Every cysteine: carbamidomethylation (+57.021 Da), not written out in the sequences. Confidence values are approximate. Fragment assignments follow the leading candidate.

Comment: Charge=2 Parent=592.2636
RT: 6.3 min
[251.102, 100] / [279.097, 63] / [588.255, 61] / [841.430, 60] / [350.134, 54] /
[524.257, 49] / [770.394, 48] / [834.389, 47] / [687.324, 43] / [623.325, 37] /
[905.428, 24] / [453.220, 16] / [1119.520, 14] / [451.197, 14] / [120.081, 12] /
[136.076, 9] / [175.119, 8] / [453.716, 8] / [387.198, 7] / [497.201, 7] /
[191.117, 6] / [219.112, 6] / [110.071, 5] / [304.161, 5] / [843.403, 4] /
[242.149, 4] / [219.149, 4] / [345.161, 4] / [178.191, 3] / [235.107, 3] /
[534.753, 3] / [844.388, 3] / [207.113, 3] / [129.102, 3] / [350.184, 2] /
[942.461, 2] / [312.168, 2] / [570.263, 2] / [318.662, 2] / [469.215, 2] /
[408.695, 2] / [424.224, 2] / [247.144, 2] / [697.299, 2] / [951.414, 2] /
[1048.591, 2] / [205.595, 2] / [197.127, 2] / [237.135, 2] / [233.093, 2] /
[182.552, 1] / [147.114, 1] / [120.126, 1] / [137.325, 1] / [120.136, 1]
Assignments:
175.119  y(1)
304.161  y(2)
451.197  y(3)
588.255  y(4)
687.324  y(5)
834.389  y(6)
905.428  y(7)
453.220  y(7)++
534.753  y(8)++
279.097  b(2)
350.134  b(3)
497.201  b(4)
387.198  y(3)-CH4SO
524.257  y(4)-CH4SO
623.325  y(5)-CH4SO
770.394  y(6)-CH4SO
408.695  y(6)-H2O++
841.430  y(7)-CH4SO
251.102  a(2)
191.117  int AF-CO
207.113  int YA-CO
219.112  int AF
219.149  int FV-CO
235.107  int YA
237.135  int VH
247.144  int FV
110.071  immonium H
120.081  immonium F
136.076  immonium Y
Rank 1: DYAFVHM[Oxidation]ER
Reliability: 0.99
Mods: oxidation on M7 | Formula: C52H74N14O16S | Calculated monoisotopic mass: 1182.5128 Da | Precursor mass error: -0.1 ppm

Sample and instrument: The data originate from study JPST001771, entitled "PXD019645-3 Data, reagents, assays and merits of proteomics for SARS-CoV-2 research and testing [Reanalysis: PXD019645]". Sample details: material: cells. Enzyme used for proteolysis: trypsin. Mass spectrometer: Orbitrap Fusion Lumos.